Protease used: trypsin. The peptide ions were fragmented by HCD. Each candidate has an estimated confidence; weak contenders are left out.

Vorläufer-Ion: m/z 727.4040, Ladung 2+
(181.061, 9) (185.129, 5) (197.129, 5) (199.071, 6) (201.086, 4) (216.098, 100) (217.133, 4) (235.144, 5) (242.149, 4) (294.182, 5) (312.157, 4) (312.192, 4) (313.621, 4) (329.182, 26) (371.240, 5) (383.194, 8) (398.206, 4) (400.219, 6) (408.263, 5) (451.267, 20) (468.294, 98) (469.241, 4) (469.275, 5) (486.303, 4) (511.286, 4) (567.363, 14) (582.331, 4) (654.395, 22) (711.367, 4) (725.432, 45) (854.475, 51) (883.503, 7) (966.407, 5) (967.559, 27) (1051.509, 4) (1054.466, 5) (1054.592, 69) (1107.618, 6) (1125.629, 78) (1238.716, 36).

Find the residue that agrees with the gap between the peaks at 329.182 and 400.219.
Observed difference: 71.037. Matching residue: alanine (A). Residue mass: 71.037.

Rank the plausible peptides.
SQIASLEASVPPVR (very high, 99%)

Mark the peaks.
{"y_3": 371.240, "y_4": 468.294, "y_5": 567.363, "y_6": 654.395, "y_7": 725.432, "y_8": 854.475, "y_9": 967.559, "y_10": 1054.592, "y_11": 1125.629, "y_12": 1238.716, "b_2": 216.098, "b_3": 329.182, "b_4": 400.219, "y_4-NH3": 451.267, "y_11-H2O": 1107.618, "b_2-NH3": 199.071, "b_3-NH3": 312.157, "b_4-NH3": 383.194, "b_5-H2O": 469.241, "b_6-H2O": 582.331, "b_7-H2O": 711.367, "internal IA": 185.129, "internal VP": 197.129, "internal EA": 201.086, "internal QI": 242.149, "internal VPP": 294.182}

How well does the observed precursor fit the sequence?
m/z calculated: 727.4041. Resulting error: -0.1 ppm.

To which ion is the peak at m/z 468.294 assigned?
You are looking at y_4 at m/z 468.294, which corresponds to the last 4 residues (PPVR), charge 1+.